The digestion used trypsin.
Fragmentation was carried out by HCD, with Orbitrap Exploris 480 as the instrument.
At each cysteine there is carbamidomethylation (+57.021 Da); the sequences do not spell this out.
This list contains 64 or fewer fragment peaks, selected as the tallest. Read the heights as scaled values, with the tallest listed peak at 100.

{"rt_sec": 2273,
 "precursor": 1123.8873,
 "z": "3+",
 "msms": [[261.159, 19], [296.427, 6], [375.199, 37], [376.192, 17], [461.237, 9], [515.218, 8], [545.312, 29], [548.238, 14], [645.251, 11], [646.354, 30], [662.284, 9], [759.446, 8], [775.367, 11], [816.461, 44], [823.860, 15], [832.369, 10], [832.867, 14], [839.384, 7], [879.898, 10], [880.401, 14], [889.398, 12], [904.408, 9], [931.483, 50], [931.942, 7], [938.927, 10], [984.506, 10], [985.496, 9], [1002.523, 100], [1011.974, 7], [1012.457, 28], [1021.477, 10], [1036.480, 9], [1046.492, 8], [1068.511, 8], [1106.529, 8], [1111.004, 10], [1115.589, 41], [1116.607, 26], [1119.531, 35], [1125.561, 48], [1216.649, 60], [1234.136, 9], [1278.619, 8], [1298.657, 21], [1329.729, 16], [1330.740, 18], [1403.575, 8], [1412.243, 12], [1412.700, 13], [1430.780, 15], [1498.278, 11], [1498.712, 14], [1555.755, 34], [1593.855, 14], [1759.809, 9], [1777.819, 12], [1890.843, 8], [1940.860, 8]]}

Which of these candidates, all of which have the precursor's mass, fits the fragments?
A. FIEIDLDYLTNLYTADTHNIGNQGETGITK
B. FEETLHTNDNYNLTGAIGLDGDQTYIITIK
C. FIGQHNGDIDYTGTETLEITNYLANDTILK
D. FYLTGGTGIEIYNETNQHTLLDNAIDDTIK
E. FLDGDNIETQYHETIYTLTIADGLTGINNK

The answer is FLDGDNIETQYHETIYTLTIADGLTGINNK, option E. Matched b and y ions: 1 for A, 1 for B, 3 for C, 1 for D and 19 for E.

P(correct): 99%
Peak annotations:
- 1002.523: y(10)
- 1216.649: y(12)
- 931.483: y(9)
- 816.461: y(8)
- 1115.589: y(11)
- 375.199: y(3)
- 1119.531: b(19)-17^2
- 646.354: y(6)
- 545.312: y(5)
- 1012.457: b(17)-17^2
- 261.159: b(2)
- 1330.740: y(13) M+1
- 376.192: b(3)
- 1329.729: y(13)
- 823.860: b(14)-17^2
- 1430.780: y(14)
- 880.401: b(15)-17^2
- 1593.855: y(15)
- 548.238: b(5)
- 832.867: b(14)^2 M+1
- 645.251: b(6)-17
- 775.367: b(7)
- 832.369: b(14)^2
- 879.898: b(15)-18^2
- 984.506: y(10)-18
- 985.496: y(10)-17
- 1759.809: b(15)-17
- 662.284: b(6)
- 904.408: b(8)
- 759.446: y(7)
- 1068.511: b(18)-18^2
- 1011.974: b(17)-18^2